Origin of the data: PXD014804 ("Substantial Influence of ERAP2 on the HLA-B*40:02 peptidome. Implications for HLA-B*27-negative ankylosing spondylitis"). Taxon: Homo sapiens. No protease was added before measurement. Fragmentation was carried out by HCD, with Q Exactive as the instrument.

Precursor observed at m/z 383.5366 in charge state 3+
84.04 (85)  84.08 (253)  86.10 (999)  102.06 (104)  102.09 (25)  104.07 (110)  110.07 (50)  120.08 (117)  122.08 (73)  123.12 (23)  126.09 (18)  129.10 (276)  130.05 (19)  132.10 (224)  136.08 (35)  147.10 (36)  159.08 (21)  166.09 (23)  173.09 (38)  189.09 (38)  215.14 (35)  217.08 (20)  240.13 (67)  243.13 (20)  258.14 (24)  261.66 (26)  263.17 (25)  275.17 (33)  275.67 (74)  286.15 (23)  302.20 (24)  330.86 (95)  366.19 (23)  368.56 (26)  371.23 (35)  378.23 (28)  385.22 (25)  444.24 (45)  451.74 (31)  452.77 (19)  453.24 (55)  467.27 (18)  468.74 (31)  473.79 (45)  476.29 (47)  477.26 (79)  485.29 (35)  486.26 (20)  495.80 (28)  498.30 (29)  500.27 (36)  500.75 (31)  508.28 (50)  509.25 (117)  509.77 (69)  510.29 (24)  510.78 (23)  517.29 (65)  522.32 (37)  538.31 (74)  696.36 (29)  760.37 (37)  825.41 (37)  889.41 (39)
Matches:
- KELEVRM(ox)DL (99%)
Chemical formula: C48H85N13O17S
Monoisotopic mass: 1147.5907 Da
Matched intensity: 49%
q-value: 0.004
Taxon: Homo sapiens
Order not fixed by the main ion series: K1-E2, V5-R6
Fragment annotation:
84.04 (85)[Imm-E-H2O]  84.08 (253)[Imm-K-NH3]  86.10 (999)[Imm-L/I]  102.06 (104)[Imm-E]  102.09 (25)[?]  104.07 (110)[?]  110.07 (50)[?]  120.08 (117)[?]  122.08 (73)[?]  123.12 (23)[?]  126.09 (18)[?]  129.10 (276)[?]  130.05 (19)[?]  132.10 (224)[y1]  136.08 (35)[?]  147.10 (36)[?]  159.08 (21)[?]  166.09 (23)[?]  173.09 (38)[?]  189.09 (38)[?]  215.14 (35)[?]  217.08 (20)[?]  240.13 (67)[b2-H2O]  243.13 (20)[?]  258.14 (24)[b2]  261.66 (26)[?]  263.17 (25)[?]  275.17 (33)[?]  275.67 (74)[?]  286.15 (23)[?]  302.20 (24)[?]  330.86 (95)[?]  366.19 (23)[?]  368.56 (26)[?]  371.23 (35)[b3]  378.23 (28)[b6++]  385.22 (25)[internal EVR]  444.24 (45)[?]  451.74 (31)[b7++]  452.77 (19)[?]  453.24 (55)[?]  467.27 (18)[?]  468.74 (31)[?]  473.79 (45)[?]  476.29 (47)[?]  477.26 (79)[?]  485.29 (35)[?]  486.26 (20)[?]  495.80 (28)[?]  498.30 (29)[internal LEVR]  500.27 (36)[b4]  500.75 (31)[b8-NH3++]  508.28 (50)[?]  509.25 (117)[b8++]  509.77 (69)[?]  510.29 (24)[?]  510.78 (23)[?]  517.29 (65)[?]  522.32 (37)[?]  538.31 (74)[?]  696.36 (29)[?]  760.37 (37)[y6-H2O]  825.41 (37)[?]  889.41 (39)[?]